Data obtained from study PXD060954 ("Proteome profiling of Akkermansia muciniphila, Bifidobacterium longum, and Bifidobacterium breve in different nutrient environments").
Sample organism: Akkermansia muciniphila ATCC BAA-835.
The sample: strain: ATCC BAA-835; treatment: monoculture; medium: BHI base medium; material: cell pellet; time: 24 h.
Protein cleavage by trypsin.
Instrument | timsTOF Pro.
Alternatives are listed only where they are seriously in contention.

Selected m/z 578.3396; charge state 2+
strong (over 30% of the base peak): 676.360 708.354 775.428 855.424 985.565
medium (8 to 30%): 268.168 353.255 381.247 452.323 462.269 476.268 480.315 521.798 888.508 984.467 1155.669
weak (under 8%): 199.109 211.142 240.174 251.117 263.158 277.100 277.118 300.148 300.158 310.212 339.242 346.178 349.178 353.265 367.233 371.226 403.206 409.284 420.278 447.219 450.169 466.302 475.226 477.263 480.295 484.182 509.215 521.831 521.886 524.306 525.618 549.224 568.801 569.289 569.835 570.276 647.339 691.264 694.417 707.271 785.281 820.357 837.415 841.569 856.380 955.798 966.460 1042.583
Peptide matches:
#1 LGPIVVDLSSR (confidence 0.99)
Chemical formula: C51H90N14O16
Calculated monoisotopic mass: 1154.6659 Da
Precursor error: -1.1 ppm
Matched intensity: 69%
Precursor neutral mass: 1154.665 Da
Order taken from the database: V6-D7, S9-R11
Fragment annotation:
m/z 349.178: y3
m/z 462.269: y4
m/z 676.360: y6
m/z 775.428: y7
m/z 888.508: y8
m/z 985.565: y9
m/z 1042.583: y10
m/z 521.798: y10++
m/z 268.168: b3
m/z 381.247: b4
m/z 480.315: b5
m/z 694.417: b7
m/z 240.174: a3
m/z 353.255: a4
m/z 452.323: a5
m/z 569.835: p-NH3++
m/z 1155.669: p
m/z 211.142: int(PI)
m/z 310.212: int(PIV)
m/z 367.233: int(GPIV)
m/z 524.306: int(PIVVD)